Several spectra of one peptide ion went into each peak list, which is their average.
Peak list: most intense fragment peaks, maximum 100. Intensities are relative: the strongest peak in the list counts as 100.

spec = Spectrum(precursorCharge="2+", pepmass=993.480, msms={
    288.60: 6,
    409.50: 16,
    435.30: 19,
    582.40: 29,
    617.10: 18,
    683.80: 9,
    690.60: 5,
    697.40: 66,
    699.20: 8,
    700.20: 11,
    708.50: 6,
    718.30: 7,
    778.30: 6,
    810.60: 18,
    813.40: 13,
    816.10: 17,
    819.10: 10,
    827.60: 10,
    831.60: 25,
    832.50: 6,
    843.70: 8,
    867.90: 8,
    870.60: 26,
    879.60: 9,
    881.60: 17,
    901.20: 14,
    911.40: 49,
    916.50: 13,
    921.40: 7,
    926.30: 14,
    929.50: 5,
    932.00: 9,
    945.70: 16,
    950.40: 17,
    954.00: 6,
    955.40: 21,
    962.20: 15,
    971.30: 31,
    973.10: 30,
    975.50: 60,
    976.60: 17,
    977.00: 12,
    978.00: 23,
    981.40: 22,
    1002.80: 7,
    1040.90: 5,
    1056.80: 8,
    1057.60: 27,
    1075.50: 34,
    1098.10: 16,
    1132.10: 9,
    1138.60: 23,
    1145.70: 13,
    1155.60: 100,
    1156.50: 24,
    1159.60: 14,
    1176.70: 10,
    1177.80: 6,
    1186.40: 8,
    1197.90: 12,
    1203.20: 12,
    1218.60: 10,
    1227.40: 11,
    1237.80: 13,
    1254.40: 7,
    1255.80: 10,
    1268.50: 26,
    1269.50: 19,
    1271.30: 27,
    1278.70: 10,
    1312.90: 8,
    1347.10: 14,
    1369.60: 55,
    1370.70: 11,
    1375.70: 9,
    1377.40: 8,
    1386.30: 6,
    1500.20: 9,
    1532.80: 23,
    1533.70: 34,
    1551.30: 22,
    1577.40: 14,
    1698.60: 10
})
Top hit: IDMQETIDETLDFFLR (almost certain)
Mods: none | Calculated monoisotopic mass: 1984.9452 Da | Share of listed intensity explained: 46% | Bonds covered: 10 of 15 | Protein: Bifunctional polymyxin resistance protein ArnA (arnA, P77398) | Location: 636-651 | Taxon: Escherichia coli | Order not shown by the fragments: I1-D2, M3-E5, D8-E9, L15-R16
What each peak is: 435.30 [y3] | 582.40 [y4] | 617.10 [b5] | 697.40 [y5] | 700.20 [b6-H2O] | 718.30 [b6] | 810.60 [y6] | 813.40 [b7-H2O] | 831.60 [b7] | 832.50 [b7+i] | 879.60 [y14^2] | 911.40 [y7] | 929.50 [b8-NH3] | 1057.60 [b9-H2O] | 1075.50 [b9] | 1138.60 [y9-NH3] | 1155.60 [y9] | 1156.50 [y9+i] | 1159.60 [b10-NH3] | 1176.70 [b10] | 1177.80 [b10+i] | 1268.50 [y10] | 1269.50 [y10+i] | 1369.60 [y11] | 1370.70 [y11+i] | 1533.70 [b13-H2O] | 1698.60 [b14]

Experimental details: The sample was sourced from Escherichia coli. Fragmentation was done with CID. Fragment masses are of low resolution, good to about 0.5 m/z.